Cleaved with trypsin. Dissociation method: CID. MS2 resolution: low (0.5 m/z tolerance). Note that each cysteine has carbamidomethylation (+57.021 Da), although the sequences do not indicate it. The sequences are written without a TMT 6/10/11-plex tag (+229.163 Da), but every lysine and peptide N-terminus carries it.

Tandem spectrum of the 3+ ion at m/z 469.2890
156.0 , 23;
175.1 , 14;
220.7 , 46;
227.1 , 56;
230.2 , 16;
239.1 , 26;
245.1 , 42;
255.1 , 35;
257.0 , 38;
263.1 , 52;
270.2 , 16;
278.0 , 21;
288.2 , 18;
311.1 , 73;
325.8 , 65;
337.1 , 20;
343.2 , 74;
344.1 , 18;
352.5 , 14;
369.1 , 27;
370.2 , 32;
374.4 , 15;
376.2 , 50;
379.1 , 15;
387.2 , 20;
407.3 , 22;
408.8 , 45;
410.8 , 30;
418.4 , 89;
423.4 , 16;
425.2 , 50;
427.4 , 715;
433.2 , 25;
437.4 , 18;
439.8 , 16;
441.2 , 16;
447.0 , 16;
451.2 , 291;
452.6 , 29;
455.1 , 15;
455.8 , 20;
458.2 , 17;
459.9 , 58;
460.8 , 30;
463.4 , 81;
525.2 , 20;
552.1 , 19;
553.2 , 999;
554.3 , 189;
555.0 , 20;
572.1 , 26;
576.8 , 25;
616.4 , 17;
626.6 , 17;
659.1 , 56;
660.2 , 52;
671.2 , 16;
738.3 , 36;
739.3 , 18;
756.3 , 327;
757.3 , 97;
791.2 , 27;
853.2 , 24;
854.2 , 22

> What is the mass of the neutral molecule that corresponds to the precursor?
Take the m/z, subtract 1.00728, multiply what remains by 3, and you get 1404.845 Da.

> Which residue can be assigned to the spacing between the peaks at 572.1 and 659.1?
A residue mass of 87.0, that of serine (S), matches the observed gap of 87.0.

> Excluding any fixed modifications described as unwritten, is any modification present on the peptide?
No, none to report.

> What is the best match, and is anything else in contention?
LPLPPSFHIR
P(correct): 0.99

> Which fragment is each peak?
y3: 425.2
y4: 572.1
y5: 659.1
y6: 756.3
y7: 853.2
y7(2+): 427.4
b1: 343.2
b3: 553.2
a3: 525.2
precursor-H2O(3+): 463.4
b3 13C: 554.3
y6 13C: 757.3

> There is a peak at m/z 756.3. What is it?
That's y6 at m/z 756.3, in other words the last 6 residues (PSFHIR), charge 1+.

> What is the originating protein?
Uncharacterized protein C6orf132 (C6orf132, Q5T0Z8), residues 338 to 347.

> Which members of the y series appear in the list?
y3, y4, y5, y6 and y7.